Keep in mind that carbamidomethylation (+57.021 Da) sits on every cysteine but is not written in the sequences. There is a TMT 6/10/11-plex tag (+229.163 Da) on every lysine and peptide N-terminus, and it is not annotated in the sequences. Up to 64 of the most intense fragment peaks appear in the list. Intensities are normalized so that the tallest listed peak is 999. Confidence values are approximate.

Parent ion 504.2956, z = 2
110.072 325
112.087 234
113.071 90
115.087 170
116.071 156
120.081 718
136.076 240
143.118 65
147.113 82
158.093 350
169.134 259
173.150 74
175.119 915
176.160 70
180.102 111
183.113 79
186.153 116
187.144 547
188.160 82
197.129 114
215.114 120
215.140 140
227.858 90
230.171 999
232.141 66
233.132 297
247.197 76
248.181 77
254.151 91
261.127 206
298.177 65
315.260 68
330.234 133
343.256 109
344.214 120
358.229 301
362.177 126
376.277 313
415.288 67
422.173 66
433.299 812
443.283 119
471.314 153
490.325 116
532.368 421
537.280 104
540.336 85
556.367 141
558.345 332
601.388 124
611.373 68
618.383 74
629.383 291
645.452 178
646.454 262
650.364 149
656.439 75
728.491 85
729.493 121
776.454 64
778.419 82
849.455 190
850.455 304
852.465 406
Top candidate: QLSAFGR 99%
Modifications: only the fixed ones; Elemental formula: C42[13C]4H75N12[15N]O12; Precursor error: +0.4 ppm; Matched intensity: 40%; Bonds covered: 6 of 6; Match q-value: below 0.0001; Source protein: Retinoblastoma family protein (Rbf, Q24472); Taxon: Drosophila melanogaster; Observed mass: 1006.577 Da; Order not shown by the fragments: none
Fragment matches: 112.09 [immonium R-NH3], 120.08 [immonium F], 158.09 [y1-NH3], 175.12 [y1], 215.11 [y2-NH3], 230.17 [whole tag], 232.14 [y2], 330.23 [a1], 358.23 [b1], 471.31 [b2], 537.28 [y5], 540.34 [b3-H2O], 558.35 [b3], 601.39 [a4], 611.37 [b4-H2O], 629.38 [b4], 650.36 [y6], 776.45 [b5]

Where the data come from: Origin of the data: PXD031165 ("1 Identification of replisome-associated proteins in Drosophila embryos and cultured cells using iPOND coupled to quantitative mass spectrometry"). The biological source of the sample is Drosophila melanogaster. Recorded for this sample: extract: iPOND streptavidin pull-down of EdU-labelled nascent chromatin; multiplexed conditions: EdU pulse and thymidine chase replicates. Proteolysis: trypsin. Dissociation method: HCD.